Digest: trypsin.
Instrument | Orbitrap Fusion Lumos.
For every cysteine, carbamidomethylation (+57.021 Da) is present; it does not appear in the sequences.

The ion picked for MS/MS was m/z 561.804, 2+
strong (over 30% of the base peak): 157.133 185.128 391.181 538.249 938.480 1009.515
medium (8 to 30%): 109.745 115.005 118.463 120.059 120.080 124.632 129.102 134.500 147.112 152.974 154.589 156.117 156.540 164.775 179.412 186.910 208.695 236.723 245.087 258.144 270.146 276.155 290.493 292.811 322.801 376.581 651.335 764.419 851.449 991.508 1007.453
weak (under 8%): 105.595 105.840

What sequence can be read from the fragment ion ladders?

The precursor, m/z 561.804 with charge state 2+, has neutral mass 1121.593 Da.

y ions read from the C-terminal end; the starting point is water plus a proton (19.018):
y1 147.112: +128.094 = K
y2 276.155: +129.043 = E
y3 391.181: +115.026 = D
y4 538.249: +147.068 = F
y5 651.335: +113.086 = L/I
y6 764.419: +113.084 = L/I
y7 851.449: +87.030 = S
y8 938.480: +87.031 = S
y9 1009.515: +71.035 = A
From the final y ion to the full peptide (MH+): 113.09 = L/I

The peptide in the match is IASSLLFDEK, at 1121.597 Da by calculation. Caveat: nothing in these steps tells L from I.

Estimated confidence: 99%
Peak assignments:
mz,ion
120.080,immonium F
129.102,y1-18
147.112,y1
157.133,a2
185.128,b2
258.144,y2-18
276.155,y2
391.181,y3
538.249,y4
651.335,y5
764.419,y6
851.449,y7
938.480,y8
991.508,y9-18
1009.515,y9